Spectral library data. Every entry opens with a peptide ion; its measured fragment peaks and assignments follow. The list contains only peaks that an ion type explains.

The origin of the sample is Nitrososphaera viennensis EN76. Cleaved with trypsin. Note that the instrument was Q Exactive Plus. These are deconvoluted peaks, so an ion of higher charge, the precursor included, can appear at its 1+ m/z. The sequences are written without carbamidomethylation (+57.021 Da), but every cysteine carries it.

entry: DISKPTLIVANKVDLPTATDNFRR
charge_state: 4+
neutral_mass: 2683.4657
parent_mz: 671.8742
mzs: [198.124,199.108,201.123,216.134,229.118,243.145,294.181,296.669,312.192,397.281,592.333,755.427,868.515,967.582,1077.542,1121.114,1190.627,1305.653,1404.724,1532.817,1629.845,1646.859,1700.877,1717.897,1816.965,1930.049,2043.129,2241.238,2684.477]
intensities: [10,13,100,59,25,7,16,15,18,8,14,36,37,9,36,9,84,68,92,19,19,60,14,73,64,27,9,61,36]
ion: ["internal SK-H2O","internal PT","a2","internal SK","b2","internal NK","internal PTL-H2O","y4 2+","internal PTL","internal LIVA","y4","b7","b8","b9","y9","y20 2+","y10","y11","y12","y13","y14-NH3","y14","y15-NH3","y15","y16","y17","y18","y20","parent"]
ID confidence: high, 99%

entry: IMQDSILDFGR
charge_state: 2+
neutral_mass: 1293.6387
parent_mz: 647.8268
mzs: [101.071,104.053,120.081,173.128,175.118,201.124,217.137,232.141,244.092,245.132,260.107,314.207,379.208,494.236,516.759,607.318,807.432,922.467,1033.481,1050.526,1181.554]
intensities: [52,15,87,17,15,7,100,12,10,19,12,8,57,15,11,55,56,88,18,74,9]
ion: ["imm Q","imm M","imm F","internal SI-CO","y1","internal SI","a2","y2","internal QD","b2","internal MQ","internal SIL","y3","y4","y9-H2O 2+","y5","y7","y8","y9-NH3","y9","y10"]
ID confidence: high, 99%

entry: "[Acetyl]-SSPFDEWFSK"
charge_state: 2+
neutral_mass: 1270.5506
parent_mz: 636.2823
mzs: [120.081,129.102,130.086,147.113,157.098,185.091,199.071,234.145,360.155,381.212,431.156,567.289,696.332,811.359,958.427,1055.485]
intensities: [37,17,23,35,18,7,54,86,18,15,10,23,18,84,100,47]
ion: ["imm F","y1-H2O","y1-NH3","y1","internal SP-CO","internal SP","b2-H2O","y2","internal PFD","y3","internal DEW","y4","y5","y6","y7","y8"]
ID confidence: high, 99%